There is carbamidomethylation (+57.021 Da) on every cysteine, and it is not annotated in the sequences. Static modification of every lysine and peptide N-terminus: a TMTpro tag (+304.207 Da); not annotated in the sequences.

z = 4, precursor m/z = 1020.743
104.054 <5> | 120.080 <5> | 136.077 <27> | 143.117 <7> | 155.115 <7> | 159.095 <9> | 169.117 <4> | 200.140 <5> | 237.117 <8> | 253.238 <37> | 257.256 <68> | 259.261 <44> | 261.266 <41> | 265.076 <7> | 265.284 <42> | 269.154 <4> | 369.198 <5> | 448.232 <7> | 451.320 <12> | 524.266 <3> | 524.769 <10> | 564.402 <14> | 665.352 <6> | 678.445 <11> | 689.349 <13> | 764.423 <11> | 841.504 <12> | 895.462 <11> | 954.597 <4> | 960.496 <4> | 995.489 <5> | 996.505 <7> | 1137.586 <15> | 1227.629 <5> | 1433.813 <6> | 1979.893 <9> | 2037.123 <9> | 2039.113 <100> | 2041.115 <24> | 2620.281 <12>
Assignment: SSWVMTCAYAPSGNYVACGGLDNICSIYNLK (very likely, 90%)
Mods: only the fixed ones | Molecular formula: C166[13C]14H277N41[15N]4O54S4 | Monoisotopic mass: 4078.9546 Da | Cleavages seen: 10 of 30 | Measured neutral mass: 4078.943 Da | Order taken from the database: S1-W3, C7-Y15, V16-S26
Ions assigned: imm. M = 104.054; imm. Y = 136.077; y1 = 451.320; y2 = 564.402; b3 = 665.352; y3 = 678.445; b4 = 764.423; y4 = 841.504; b5 = 895.462; y5 = 954.597; b6 = 996.505; b15 = 1979.893

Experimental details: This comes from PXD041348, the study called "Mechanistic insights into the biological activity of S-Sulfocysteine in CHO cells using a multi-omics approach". Sample: Cricetulus griseus. Recorded for this sample: run type: fraction series; strain: CHO-K1 GS; material: cells; extract: tryptic peptides, high pH reversed-phase fraction; fraction: fraction 4. The protein sample was treated with trypsin for digestion. Spectrometer: timsTOF Pro.